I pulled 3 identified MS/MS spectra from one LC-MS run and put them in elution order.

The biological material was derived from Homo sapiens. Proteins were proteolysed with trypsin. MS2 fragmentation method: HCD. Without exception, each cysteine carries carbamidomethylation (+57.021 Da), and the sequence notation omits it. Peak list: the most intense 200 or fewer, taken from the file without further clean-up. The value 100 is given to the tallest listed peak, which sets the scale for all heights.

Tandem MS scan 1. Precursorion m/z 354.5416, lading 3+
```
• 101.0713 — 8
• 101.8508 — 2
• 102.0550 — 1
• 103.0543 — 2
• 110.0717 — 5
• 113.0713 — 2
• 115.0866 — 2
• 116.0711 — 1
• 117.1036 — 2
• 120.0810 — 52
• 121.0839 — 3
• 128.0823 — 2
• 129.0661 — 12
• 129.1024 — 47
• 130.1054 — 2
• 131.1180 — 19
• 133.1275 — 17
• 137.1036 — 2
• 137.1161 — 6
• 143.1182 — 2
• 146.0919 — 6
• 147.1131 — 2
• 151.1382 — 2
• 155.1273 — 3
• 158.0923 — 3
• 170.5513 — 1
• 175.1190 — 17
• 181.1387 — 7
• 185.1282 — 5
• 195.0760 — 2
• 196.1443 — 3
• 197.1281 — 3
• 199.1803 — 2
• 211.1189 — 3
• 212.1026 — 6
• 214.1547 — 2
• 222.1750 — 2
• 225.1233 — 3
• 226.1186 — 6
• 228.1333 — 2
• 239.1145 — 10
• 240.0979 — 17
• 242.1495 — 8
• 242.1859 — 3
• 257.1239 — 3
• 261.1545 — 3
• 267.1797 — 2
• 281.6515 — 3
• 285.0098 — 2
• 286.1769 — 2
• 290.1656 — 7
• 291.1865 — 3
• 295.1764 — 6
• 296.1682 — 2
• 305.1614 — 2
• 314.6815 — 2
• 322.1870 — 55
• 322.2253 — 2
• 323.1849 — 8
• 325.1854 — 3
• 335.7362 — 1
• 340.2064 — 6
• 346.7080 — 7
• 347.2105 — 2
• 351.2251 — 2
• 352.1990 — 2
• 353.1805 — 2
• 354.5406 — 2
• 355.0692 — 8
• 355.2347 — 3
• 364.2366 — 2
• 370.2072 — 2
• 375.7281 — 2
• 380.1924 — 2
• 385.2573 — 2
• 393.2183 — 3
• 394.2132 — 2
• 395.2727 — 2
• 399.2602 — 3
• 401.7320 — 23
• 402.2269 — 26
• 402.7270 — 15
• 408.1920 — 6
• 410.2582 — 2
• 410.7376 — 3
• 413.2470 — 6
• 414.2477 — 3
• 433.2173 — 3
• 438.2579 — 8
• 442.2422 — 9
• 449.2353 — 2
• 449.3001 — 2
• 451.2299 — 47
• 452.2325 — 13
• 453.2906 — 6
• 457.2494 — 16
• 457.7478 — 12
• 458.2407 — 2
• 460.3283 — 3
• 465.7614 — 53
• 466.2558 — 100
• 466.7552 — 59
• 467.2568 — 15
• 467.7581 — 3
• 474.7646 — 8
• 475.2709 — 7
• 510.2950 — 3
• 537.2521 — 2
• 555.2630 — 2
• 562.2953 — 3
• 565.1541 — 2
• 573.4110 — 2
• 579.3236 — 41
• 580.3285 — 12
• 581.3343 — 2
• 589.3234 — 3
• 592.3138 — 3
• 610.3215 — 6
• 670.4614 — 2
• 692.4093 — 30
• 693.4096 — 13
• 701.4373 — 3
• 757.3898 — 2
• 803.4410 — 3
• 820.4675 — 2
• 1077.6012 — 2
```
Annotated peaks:
* 175.1190 = y1+
* 322.1870 = y2+
* 451.2299 = y3+
* 226.1186 = y3++
* 579.3236 = y4+
* 290.1656 = y4++
* 692.4093 = y5+
* 346.7080 = y5++
* 820.4675 = y6+
* 410.7376 = y6++
* 474.7646 = y7++
* 242.1495 = b2+
* 370.2072 = b3+
* 158.0923 = y1-NH3+
* 305.1614 = y2-NH3+
* 433.2173 = y3-H2O+
* 562.2953 = y4-NH3+
* 281.6515 = y4-NH3++
* 803.4410 = y6-NH3+
* 401.7320 = y6-H2O++
* 402.2269 = y6-NH3++
* 465.7614 = y7-H2O++
* 466.2558 = y7-NH3++
* 225.1233 = b2-NH3+
* 352.1990 = b3-H2O+
* 214.1547 = a2+
* 354.5406 = parent+++
* 242.1859 = int(LK)
* 257.1239 = int(QQ)
* 101.0713 = imm. Q
* 102.0550 = imm. E
* 120.0810 = imm. F
* 121.0839 = imm. F iso1
* 347.2105 = y5++ iso1
* 402.7270 = y6-NH3++ iso1
* 452.2325 = y3+ iso1
* 466.7552 = y7-NH3++ iso1
* 467.2568 = y7-NH3++ iso2
* 467.7581 = y7-NH3++ iso3
* 475.2709 = y7++ iso1
* 580.3285 = y4+ iso1
* 581.3343 = y4+ iso2
* 693.4096 = y5+ iso1
Peptide call: LQQLKEFR, probability 0.99
Monoisotopic mass: 1060.6029 Da | Mass error: +0.0 ppm | Neutral mass: 1060.603 Da

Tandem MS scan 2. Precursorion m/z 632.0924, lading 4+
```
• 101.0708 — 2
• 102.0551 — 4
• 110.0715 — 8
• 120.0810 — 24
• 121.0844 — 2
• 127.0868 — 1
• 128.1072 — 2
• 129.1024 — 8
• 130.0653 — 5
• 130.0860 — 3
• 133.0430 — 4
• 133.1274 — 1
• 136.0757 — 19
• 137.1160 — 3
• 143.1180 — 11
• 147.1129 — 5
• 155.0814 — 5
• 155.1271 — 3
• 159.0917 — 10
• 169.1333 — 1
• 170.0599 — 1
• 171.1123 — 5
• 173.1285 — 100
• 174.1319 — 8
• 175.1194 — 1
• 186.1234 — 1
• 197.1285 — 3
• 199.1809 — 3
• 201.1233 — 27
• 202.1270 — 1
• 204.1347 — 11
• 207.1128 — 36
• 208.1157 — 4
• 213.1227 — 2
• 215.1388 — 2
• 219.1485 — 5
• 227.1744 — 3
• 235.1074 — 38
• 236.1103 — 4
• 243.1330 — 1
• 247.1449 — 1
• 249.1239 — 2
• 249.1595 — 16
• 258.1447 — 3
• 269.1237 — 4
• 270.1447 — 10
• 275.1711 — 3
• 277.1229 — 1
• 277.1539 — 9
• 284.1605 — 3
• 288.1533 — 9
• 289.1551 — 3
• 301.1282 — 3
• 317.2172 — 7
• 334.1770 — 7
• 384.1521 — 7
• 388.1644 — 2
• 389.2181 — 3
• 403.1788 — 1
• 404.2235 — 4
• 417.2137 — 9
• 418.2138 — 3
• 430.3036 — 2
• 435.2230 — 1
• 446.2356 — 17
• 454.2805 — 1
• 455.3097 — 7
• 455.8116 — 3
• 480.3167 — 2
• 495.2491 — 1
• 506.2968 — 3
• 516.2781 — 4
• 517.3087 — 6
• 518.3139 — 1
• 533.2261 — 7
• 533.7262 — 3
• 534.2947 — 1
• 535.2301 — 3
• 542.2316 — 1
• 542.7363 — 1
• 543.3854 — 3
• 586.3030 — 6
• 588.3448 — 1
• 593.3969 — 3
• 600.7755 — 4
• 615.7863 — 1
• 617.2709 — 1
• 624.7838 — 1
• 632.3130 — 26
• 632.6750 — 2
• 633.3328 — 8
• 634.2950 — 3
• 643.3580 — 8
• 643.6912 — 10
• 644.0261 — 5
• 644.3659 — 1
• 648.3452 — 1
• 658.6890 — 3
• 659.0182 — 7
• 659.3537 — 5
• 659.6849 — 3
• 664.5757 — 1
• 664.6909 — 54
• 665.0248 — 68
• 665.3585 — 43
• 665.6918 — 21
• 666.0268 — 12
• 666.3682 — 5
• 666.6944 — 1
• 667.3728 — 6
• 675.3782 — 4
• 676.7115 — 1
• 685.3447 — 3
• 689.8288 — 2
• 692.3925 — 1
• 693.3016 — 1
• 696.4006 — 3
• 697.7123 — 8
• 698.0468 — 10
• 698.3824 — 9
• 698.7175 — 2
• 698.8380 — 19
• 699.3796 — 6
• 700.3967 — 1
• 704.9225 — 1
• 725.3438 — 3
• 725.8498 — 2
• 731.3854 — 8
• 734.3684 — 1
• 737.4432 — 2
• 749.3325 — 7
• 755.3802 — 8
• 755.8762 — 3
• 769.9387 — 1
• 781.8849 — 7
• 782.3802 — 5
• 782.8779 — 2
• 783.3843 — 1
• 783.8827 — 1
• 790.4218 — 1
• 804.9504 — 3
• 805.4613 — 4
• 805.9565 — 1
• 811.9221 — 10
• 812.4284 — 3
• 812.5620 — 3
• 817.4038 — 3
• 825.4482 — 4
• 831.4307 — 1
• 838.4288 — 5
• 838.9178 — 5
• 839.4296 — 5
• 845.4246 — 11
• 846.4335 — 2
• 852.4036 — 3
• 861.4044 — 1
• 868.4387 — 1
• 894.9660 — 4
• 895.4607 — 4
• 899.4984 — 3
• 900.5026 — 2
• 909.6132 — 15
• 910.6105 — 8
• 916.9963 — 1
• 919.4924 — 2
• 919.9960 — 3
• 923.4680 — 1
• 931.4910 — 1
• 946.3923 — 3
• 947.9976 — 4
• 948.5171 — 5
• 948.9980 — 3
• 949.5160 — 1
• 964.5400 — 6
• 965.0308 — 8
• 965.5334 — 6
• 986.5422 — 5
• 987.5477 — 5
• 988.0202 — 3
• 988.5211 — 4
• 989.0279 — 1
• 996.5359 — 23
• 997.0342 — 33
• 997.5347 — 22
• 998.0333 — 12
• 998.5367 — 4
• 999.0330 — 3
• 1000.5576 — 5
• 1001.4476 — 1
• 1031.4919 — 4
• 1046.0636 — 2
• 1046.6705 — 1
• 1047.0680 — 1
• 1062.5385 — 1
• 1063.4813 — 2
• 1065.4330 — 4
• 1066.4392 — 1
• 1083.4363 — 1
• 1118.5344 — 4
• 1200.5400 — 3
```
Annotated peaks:
* 147.1129 = y1+
* 204.1347 = y2+
* 317.2172 = y3+
* 430.3036 = y4+
* 543.3854 = y5+
* 812.5620 = y8+
* 909.6132 = y9+
* 455.3097 = y9++
* 1046.6705 = y10+
* 704.9225 = y13++
* 804.9504 = y15++
* 919.4924 = y17++
* 947.9976 = y18++
* 996.5359 = y19++
* 664.6909 = y19+++
* 1046.0636 = y20++
* 697.7123 = y20+++
* 201.1233 = b2+
* 288.1533 = b3+
* 435.2230 = b4+
* 534.2947 = b5+
* 129.1024 = y1-H2O+
* 130.0860 = y1-NH3+
* 186.1234 = y2-H2O+
* 696.4006 = y13-NH3++
* 988.0202 = y19-NH3++
* 270.1447 = b3-H2O+
* 417.2137 = b4-H2O+
* 516.2781 = b5-H2O+
* 173.1285 = a2+
* 506.2968 = a5+
* 127.0868 = int(PG-CO)
* 143.1180 = int(GL-CO)
* 155.0814 = int(PG)
* 169.1333 = int(VP-CO)
* 171.1123 = int(GL)
* 197.1285 = int(VP)
* 199.1809 = int(LI-CO)
* 207.1128 = int(SF-CO)
* 219.1485 = int(FV-CO)
* 227.1744 = int(LI)
* 235.1074 = int(SF)
* 247.1449 = int(FV)
* 269.1237 = int(PGN)
* 334.1770 = int(SFV)
* 384.1521 = int(PGND)
* 480.3167 = int(PGLVL)
* 102.0551 = imm. E
* 110.0715 = imm. H
* 120.0810 = imm. F
* 121.0844 = imm. F iso1
* 174.1319 = a2+ iso1
* 202.1270 = b2+ iso1
* 208.1157 = int(SF-CO) iso1
* 236.1103 = int(SF) iso1
* 289.1551 = b3+ iso1
* 418.2138 = b4-H2O+ iso1
* 455.8116 = y9++ iso1
* 665.0248 = y19+++ iso1
* 665.3585 = y19+++ iso2
* 665.6918 = y19+++ iso3
* 698.0468 = y20+++ iso1
* 698.3824 = y20+++ iso2
* 698.7175 = y20+++ iso3
* 910.6105 = y9+ iso1
* 919.9960 = y17++ iso1
* 988.5211 = y19-NH3++ iso1
* 989.0279 = y19-NH3++ iso2
* 997.0342 = y19++ iso1
* 997.5347 = y19++ iso2
* 998.0333 = y19++ iso3
Peptide call: SLSFVPGNDAEM(ox)SKHPGLVLILGK, probability 0.99
Monoisotopic mass: 2524.3359 Da | Mass error: +1.8 ppm | Neutral mass: 2524.340 Da

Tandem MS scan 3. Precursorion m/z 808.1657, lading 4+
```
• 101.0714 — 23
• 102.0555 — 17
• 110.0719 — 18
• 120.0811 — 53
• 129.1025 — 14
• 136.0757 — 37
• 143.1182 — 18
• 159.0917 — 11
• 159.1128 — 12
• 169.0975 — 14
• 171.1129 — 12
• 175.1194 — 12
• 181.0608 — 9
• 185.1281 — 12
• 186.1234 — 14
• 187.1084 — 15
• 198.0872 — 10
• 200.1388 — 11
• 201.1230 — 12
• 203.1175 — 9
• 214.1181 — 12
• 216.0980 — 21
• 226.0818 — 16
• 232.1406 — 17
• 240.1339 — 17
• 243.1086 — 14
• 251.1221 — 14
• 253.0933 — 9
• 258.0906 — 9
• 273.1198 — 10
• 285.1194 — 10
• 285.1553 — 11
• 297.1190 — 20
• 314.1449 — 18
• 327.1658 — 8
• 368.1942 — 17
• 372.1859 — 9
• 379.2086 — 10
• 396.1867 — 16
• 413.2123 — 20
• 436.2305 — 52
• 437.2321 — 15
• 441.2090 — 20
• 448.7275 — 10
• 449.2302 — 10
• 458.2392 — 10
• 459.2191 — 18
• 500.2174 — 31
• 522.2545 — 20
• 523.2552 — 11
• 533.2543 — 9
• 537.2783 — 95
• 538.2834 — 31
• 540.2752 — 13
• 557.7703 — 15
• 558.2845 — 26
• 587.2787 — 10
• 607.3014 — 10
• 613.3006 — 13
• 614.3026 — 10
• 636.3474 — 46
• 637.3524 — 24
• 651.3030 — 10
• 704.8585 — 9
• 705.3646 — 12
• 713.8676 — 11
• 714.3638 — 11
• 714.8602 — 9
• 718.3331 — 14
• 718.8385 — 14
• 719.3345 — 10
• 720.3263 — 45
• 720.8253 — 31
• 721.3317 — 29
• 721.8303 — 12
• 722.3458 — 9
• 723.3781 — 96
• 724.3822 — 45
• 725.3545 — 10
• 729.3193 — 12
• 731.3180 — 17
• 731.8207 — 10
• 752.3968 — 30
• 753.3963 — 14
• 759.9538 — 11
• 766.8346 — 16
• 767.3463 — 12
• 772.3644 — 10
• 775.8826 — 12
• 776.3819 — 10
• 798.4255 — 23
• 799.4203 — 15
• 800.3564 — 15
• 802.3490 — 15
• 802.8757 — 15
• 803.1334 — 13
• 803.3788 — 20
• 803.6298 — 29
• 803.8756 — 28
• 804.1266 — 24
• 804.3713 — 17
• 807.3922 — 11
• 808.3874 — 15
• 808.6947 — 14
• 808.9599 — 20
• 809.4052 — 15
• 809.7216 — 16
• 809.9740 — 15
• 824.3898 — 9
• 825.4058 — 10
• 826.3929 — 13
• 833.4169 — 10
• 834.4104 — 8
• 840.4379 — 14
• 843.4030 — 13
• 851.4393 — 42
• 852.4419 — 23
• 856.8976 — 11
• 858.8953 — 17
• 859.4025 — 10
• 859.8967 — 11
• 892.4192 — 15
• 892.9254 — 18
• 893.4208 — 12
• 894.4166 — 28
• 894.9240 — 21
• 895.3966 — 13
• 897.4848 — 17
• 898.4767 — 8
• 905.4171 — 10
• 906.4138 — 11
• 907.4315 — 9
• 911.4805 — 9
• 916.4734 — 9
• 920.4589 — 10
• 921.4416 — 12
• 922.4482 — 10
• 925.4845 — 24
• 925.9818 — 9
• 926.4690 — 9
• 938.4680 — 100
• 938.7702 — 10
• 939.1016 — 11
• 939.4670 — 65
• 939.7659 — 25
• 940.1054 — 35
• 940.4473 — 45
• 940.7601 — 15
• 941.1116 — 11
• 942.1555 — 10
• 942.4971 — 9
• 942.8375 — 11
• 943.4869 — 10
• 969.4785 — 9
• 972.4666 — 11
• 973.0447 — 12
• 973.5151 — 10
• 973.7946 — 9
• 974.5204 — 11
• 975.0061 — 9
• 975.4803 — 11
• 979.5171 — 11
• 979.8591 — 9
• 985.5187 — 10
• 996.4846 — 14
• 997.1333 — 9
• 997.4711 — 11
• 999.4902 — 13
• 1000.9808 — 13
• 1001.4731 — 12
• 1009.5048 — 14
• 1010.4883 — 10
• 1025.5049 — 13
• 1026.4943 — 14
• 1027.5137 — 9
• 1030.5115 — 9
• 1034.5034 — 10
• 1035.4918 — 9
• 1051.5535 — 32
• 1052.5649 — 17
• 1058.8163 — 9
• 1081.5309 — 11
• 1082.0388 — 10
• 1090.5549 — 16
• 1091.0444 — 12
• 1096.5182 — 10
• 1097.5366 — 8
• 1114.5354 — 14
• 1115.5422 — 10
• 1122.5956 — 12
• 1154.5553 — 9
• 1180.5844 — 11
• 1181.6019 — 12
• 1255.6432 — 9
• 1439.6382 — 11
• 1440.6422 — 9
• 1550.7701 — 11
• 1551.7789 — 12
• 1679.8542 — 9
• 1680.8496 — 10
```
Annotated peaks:
* 175.1194 = y1+
* 232.1406 = y2+
* 379.2086 = y3+
* 436.2305 = y4+
* 537.2783 = y5+
* 636.3474 = y6+
* 723.3781 = y7+
* 851.4393 = y8+
* 938.4680 = y9+
* 1051.5535 = y10+
* 1180.5844 = y11+
* 1550.7701 = y14+
* 775.8826 = y14++
* 974.5204 = y18++
* 187.1084 = b2+
* 372.1859 = b4+
* 459.2191 = b5+
* 558.2845 = b6+
* 1026.4943 = b10+
* 1154.5553 = b12+
* 1679.8542 = b17+
* 840.4379 = b17++
* 705.3646 = y7-H2O+
* 833.4169 = y8-H2O+
* 920.4589 = y9-H2O+
* 921.4416 = y9-NH3+
* 718.8385 = y13-NH3++
* 916.4734 = y17-NH3++
* 169.0975 = b2-H2O+
* 240.1339 = b3-H2O+
* 441.2090 = b5-H2O+
* 540.2752 = b6-H2O+
* 907.4315 = b9-H2O+
* 1081.5309 = b21-NH3++
* 1181.6019 = b23-NH3++
* 159.1128 = a2+
* 186.1234 = int(GK)
* 198.0872 = int(SQ-H2O)
* 201.1230 = int(IS)
* 216.0980 = int(SQ)
* 258.0906 = int(PC)
* 273.1198 = int(SAN)
* 285.1553 = int(QVG)
* 500.2174 = int(PCLE)
* 613.3006 = int(PCLEI)
* 101.0714 = imm. Q
* 102.0555 = imm. E
* 120.0811 = imm. F
* 136.0757 = imm. Y
* 437.2321 = y4+ iso1
* 538.2834 = y5+ iso1
* 614.3026 = int(PCLEI) iso1
* 637.3524 = y6+ iso1
* 719.3345 = y13-NH3++ iso1
* 724.3822 = y7+ iso1
* 776.3819 = y14++ iso1
* 852.4419 = y8+ iso1
* 922.4482 = y9-NH3+ iso1
* 939.4670 = y9+ iso1
* 1052.5649 = y10+ iso1
* 1082.0388 = b21-NH3++ iso1
* 1551.7789 = y14+ iso1
* 1680.8496 = b17+ iso1
Peptide call: VSANSVYGFTGAQVGKLPCLEISQSVTGFGR, probability 0.99
Monoisotopic mass: 3228.6237 Da | Mass error: +3.1 ppm | Neutral mass: 3228.634 Da